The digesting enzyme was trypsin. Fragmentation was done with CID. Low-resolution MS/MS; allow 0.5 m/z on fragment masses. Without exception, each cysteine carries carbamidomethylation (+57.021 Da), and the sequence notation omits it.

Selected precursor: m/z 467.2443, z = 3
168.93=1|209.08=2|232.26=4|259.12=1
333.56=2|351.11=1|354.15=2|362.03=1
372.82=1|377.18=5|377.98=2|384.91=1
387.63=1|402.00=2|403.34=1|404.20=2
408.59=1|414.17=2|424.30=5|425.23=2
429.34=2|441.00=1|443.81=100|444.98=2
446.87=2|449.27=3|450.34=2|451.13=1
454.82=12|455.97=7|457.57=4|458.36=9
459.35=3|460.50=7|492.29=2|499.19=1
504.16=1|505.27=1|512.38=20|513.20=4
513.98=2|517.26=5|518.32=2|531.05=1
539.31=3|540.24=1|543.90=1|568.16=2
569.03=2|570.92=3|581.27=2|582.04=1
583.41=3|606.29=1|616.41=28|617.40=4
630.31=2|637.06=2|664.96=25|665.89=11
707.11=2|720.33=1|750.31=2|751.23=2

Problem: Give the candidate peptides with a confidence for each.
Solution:
1. APAHPPYFQMIK | high, 99%

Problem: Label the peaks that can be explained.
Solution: y11^3 at 443.81, y7-NH3^2 or y7-H2O^2 at 454.82, y8^2 at 512.38, b6 at 570.92, y10^2 at 616.41, y11^2 at 664.96

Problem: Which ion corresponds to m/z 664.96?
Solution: mz=664.96; ion=y11^2; description=the last 11 residues (PAHPPYFQMIK), charge 2+

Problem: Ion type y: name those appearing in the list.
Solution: y8, y10 and y11.